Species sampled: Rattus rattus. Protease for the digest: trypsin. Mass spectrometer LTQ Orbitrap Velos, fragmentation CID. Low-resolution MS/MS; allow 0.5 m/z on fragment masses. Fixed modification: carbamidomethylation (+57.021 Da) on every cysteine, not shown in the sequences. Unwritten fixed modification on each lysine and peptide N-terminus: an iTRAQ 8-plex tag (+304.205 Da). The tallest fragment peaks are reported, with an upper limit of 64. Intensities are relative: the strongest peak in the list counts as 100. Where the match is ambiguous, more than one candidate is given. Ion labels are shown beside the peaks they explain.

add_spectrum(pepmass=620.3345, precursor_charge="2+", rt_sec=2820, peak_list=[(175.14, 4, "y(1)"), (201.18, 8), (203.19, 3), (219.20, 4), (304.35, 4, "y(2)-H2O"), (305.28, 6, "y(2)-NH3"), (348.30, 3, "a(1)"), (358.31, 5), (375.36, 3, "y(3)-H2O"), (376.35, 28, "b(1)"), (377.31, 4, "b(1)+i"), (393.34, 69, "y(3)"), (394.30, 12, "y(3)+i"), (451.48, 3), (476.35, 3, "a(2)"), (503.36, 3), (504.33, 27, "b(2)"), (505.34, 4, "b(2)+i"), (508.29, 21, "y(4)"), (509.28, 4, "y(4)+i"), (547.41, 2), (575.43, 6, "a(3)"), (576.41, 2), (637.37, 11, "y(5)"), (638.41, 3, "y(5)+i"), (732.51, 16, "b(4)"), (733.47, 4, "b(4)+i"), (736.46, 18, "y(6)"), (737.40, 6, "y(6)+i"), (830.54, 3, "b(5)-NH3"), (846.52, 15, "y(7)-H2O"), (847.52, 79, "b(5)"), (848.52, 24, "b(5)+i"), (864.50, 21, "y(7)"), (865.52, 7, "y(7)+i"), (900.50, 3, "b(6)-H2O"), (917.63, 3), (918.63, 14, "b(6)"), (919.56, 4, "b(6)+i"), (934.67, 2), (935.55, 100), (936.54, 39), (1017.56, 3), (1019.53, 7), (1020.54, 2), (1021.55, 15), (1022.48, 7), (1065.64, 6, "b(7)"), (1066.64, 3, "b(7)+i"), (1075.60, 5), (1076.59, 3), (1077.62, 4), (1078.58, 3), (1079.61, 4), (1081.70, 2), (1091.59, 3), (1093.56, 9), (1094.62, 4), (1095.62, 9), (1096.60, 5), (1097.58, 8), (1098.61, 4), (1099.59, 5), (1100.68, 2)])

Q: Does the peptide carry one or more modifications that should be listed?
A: No, none to report.

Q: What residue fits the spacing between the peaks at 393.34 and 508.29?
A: A difference of 114.95 is observed; it matches aspartate (D), residue mass 115.03.

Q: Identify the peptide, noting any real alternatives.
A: {"AQVEDAFR": 0.99}

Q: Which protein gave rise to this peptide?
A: Fatty acid synthase (Fasn, P12785, Rattus norvegicus), residues 1828 to 1835.

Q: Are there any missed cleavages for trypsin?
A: No, none.